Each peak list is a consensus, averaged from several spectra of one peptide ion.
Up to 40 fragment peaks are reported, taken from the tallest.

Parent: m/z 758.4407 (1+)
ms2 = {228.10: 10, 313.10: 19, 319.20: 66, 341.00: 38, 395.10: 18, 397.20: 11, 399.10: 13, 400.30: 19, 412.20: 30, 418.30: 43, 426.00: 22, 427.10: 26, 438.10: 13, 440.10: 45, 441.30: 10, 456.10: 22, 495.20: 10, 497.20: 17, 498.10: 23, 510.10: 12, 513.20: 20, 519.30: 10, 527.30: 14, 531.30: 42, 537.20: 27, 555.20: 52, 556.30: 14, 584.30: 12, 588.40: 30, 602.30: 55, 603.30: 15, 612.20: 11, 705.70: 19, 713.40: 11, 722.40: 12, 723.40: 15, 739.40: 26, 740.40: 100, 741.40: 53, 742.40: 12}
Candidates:
1) GVALVDGK (confidence 99%)
Modified residues: none
Formula: C33H59N9O11
Monoisotopic mass: 757.4334 Da
Share of listed intensity explained: 61%
Taxon: Escherichia coli
Annotation: 319.20 = y(3) +DGK | 418.30 = y(4) +V | 531.30 = y(5) +L | 602.30 = y(6) +A | 228.10 = b(3) +GVA | 341.00 = b(4) +L | 440.10 = b(5) +V | 555.20 = b(6) +D | 612.20 = b(7) +G | 513.20 = y(5)-H2O | 537.20 = b(6)-H2O | 313.10 = a(4) | 412.20 = a(5) | 527.30 = a(6) | 584.30 = a(7) or y(6)-H2O | 740.40 = prec-H2O | 441.30 = b(5) isotope | 556.30 = b(6) isotope | 603.30 = y(6) isotope

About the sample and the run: The sample under study is from Escherichia coli. Dissociation method: CID. Fragment m/z values are accurate only to about 0.5.